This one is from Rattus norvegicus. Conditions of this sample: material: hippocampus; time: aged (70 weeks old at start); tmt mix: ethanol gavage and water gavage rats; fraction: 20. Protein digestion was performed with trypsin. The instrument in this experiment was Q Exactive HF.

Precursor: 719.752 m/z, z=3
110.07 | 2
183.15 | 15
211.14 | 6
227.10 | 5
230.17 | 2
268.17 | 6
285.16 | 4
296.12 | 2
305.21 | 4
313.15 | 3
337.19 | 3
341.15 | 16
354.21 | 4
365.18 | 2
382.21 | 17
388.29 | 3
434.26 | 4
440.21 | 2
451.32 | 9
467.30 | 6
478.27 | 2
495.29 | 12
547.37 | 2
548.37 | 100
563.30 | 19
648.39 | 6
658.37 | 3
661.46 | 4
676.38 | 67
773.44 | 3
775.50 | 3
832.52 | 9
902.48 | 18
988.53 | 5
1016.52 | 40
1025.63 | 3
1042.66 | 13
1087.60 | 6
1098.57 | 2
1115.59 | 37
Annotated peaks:
- 451.32: y1 +K[TMTpro]
- 548.37: y2 +P
- 661.46: y3 +I
- 775.50: y4 +N
- 832.52: y5 +G
- 1042.66: y7 +PI
- 434.26: b1 +[TMTpro]-E
- 563.30: b2 +E
- 676.38: b3 +L
- 773.44: b4 +P
- 902.48: b5 +E
- 1016.52: b6 +N
- 1115.59: b7 +V
- 1025.63: y7-NH3
- 658.37: b3-H2O
- 1098.57: b7-NH3
- 648.39: a3
- 988.53: a6
- 1087.60: a7
- 183.15: internal-LP-CO
- 211.14: internal-LP
- 227.10: internal-PE
- 268.17: internal-PIG
- 285.16: internal-IGN
- 341.15: internal-PEN
- 382.21: internal-PIGN
- 440.21: internal-PENV
- 495.29: internal-PIGNI
- 305.21: intact tag
Sequence: [TMTpro]-EELPENVPIGNIPK[TMTpro] [almost certain]
Modifications: a TMTpro tag on the N-terminus and a TMTpro tag on K14; Theoretical neutral mass: 2156.2338 Da; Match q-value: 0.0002; Neutral mass: 2156.234 Da